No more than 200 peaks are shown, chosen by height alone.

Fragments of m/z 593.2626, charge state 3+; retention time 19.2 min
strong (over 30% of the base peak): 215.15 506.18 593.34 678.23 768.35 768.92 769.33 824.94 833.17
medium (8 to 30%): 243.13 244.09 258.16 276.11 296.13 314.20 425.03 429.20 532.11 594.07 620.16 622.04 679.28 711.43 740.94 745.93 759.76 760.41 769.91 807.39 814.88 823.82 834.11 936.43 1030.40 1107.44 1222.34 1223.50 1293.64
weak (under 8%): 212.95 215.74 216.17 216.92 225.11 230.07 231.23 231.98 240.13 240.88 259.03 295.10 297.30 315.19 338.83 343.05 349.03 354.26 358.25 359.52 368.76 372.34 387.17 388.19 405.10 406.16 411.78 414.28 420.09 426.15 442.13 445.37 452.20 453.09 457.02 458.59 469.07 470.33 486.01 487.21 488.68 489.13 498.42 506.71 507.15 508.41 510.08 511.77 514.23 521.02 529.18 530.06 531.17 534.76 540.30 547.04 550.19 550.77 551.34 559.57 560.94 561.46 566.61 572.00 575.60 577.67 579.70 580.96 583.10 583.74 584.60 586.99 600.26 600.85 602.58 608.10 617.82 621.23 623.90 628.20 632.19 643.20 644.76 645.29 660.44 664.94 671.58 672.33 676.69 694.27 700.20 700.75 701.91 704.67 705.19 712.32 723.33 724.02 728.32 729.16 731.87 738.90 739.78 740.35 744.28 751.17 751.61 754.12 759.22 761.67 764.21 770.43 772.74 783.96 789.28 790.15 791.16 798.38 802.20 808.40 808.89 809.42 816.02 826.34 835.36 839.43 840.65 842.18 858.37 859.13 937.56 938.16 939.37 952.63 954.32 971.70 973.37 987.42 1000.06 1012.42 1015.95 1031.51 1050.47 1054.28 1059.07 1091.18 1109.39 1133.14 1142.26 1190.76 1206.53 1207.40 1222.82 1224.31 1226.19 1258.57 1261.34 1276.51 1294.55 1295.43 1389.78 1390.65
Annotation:
* 276.11 = y2
* 506.18 = y4
* 678.23 = y6
* 807.39 = y7
* 936.43 = y8
* 1050.47 = y9
* 1107.44 = y10
* 1222.34 = y11
* 711.43 = y13²⁺
* 768.35 = y15²⁺
* 833.17 = y16²⁺
* 243.13 = b2
* 728.32 = b8
* 258.16 = y2-H2O
* 823.82 = y16-H2O²⁺
* 215.15 = a2
* 759.76 = y15-NH3²⁺ or y15-H2O²⁺
* 679.28 = y6 iso1
* 808.40 = y7 iso1
* 937.56 = y8 iso1
Proposed peptide: LEGGKAN(+0.98)GNEEGDTEEK
Conf.: 0.95
Modifications: deamidation on N7 | Elemental formula: C70H112N20O34 | Calculated mass: 1776.7650 Da | Mass error: +0.6 ppm | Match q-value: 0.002 | Neutral mass: 1776.766 Da | Stretches of unproven order: K5-A6, G12-D13, T14-E15, E16-K17

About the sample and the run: The sample was taken from Arabidopsis thaliana. Conditions of this sample: genotype: DCS6 overexpression (YFP tag); treatment: immunoprecipitation bait DCS6 (YFP tag). Enzymatic digestion was performed using trypsin. Tandem mass spectra were obtained on Orbitrap Fusion by means of HCD fragmentation. Fragments were measured at unit resolution, so match them within 0.5 m/z.